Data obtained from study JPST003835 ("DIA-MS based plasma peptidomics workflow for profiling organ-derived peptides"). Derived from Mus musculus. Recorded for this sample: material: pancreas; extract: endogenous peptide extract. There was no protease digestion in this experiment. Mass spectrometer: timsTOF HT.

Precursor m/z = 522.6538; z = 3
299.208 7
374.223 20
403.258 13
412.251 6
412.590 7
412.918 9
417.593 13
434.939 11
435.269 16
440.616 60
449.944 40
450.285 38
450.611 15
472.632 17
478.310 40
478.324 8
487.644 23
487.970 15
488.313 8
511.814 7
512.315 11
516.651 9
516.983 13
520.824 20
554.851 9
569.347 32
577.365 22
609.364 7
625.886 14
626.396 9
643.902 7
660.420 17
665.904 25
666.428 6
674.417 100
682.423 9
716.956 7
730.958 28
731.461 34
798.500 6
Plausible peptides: {"AIRKKSNKNPPLLS": 0.90}
Modifications: none
Formula: C69H124N22O19
Monoisotopic mass: 1564.9413 Da
Precursor mass error: -1.1 ppm
Explained intensity: 41%
Bond coverage: 6 of 13
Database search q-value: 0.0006
Neutral mass: 1564.940 Da
Residues the ladder does not order: A1-K5, S6-N7, K8-N9, P11-L12
Peak identities:
299.208 7 b5^2
374.223 20 unknown
403.258 13 unknown
412.251 6 unknown
412.590 7 unknown
412.918 9 unknown
417.593 13 unknown
434.939 11 unknown
435.269 16 unknown
440.616 60 unknown
449.944 40 unknown
450.285 38 unknown
450.611 15 unknown
472.632 17 unknown
478.310 40 unknown
478.324 8 unknown
487.644 23 unknown
487.970 15 unknown
488.313 8 unknown
511.814 7 b9-18^2
512.315 11 b9-17^2
516.651 9 p-18^3
516.983 13 p-17^3
520.824 20 b9^2
554.851 9 unknown
569.347 32 b10^2
577.365 22 unknown
609.364 7 b11-17^2
625.886 14 unknown
626.396 9 unknown
643.902 7 unknown
660.420 17 unknown
665.904 25 b12-17^2
666.428 6 unknown
674.417 100 b12^2
682.423 9 y12-18^2
716.956 7 unknown
730.958 28 b13^2
731.461 34 b13^2 M+1
798.500 6 b7